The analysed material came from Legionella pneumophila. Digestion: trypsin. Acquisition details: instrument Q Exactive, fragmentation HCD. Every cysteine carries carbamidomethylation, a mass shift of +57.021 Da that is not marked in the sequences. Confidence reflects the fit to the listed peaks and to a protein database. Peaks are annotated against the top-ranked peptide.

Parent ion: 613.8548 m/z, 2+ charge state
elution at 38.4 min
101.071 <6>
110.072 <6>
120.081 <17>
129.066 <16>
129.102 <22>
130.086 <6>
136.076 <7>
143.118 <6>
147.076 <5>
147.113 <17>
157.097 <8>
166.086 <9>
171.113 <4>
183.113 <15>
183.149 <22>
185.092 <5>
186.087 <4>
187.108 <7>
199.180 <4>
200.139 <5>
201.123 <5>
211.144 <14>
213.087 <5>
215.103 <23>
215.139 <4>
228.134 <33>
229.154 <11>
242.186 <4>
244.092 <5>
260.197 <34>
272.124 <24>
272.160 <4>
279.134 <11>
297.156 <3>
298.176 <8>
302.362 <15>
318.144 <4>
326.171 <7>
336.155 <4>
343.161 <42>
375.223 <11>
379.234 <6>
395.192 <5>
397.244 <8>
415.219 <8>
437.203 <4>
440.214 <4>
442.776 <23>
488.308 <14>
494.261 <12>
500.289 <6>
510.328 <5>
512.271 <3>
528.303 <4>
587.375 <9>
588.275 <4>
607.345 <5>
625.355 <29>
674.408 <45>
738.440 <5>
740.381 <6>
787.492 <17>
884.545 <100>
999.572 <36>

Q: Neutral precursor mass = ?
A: 1225.695 Da, from (m/z − 1.00728) × 2.

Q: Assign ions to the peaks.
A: 147.113 y1 +K | 260.197 y2 +I | 375.223 y3 +D | 488.308 y4 +I | 587.375 y5 +V | 674.408 y6 +S | 787.492 y7 +I | 884.545 y8 +P | 442.776 y8^2 | 999.572 y9 +D | 500.289 y9^2 | 129.066 b2 +AG | 228.134 b3 +V | 343.161 b4 +D | 440.214 b5 +P | 129.102 y1-18 | 130.086 y1-17 | 242.186 y2-18 | 101.071 a2 | 200.139 a3 | 157.097 int. GV | 183.113 int. IS-18 | 183.149 int. PI-28 | 185.092 int. DP-28 | 187.108 int. SV | 201.123 int. IS | 211.144 int. PI | 213.087 int. DP | 215.103 int. VD | 272.124 int. GVD | 298.176 int. PIS | 326.171 int. DPI | 397.244 int. PISV | 415.219 int. SVID | 510.328 int. PISVI | 625.355 int. PISVID

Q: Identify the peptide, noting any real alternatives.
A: AGVDPISVIDIK (prob. 99%)